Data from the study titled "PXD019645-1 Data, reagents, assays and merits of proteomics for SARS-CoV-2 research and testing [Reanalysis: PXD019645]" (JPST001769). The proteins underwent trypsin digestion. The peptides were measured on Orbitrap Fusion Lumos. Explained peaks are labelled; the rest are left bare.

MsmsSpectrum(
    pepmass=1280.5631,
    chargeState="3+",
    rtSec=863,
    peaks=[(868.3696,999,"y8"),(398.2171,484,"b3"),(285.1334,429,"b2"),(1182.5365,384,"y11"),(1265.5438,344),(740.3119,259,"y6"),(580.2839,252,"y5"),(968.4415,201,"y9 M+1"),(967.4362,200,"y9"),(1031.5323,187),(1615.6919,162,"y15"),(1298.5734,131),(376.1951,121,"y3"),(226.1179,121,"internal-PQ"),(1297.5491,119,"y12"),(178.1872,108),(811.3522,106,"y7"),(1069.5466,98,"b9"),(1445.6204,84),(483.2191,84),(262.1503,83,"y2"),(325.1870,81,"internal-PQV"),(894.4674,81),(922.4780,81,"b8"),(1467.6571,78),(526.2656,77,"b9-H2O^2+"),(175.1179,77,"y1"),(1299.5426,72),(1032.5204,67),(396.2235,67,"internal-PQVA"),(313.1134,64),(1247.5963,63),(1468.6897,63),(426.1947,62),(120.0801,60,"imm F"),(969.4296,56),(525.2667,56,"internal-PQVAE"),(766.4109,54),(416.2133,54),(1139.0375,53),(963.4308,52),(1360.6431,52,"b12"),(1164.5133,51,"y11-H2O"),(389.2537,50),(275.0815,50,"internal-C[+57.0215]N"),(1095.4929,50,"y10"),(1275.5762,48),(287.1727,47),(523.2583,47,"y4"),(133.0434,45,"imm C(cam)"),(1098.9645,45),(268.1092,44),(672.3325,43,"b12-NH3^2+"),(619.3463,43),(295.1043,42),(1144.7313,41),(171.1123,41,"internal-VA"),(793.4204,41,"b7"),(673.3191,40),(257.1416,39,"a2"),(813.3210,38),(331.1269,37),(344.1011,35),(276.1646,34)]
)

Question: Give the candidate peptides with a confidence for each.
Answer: FHIPQVAEFYGATEC[+57.0215]NC[+57.0215]SLGNFDSQVGAC[+57.0215]GFNSR, 99%

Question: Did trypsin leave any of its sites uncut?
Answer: It has none.

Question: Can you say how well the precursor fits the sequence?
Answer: The calculated value is m/z 1280.5594, and the resulting error is +2.9 ppm.

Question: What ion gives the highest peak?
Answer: That's y8 at m/z 868.3696, in other words the last 8 residues (GACGFNSR), charge 1+.

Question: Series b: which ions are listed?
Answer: b2, b3, b7, b8, b9 and b12.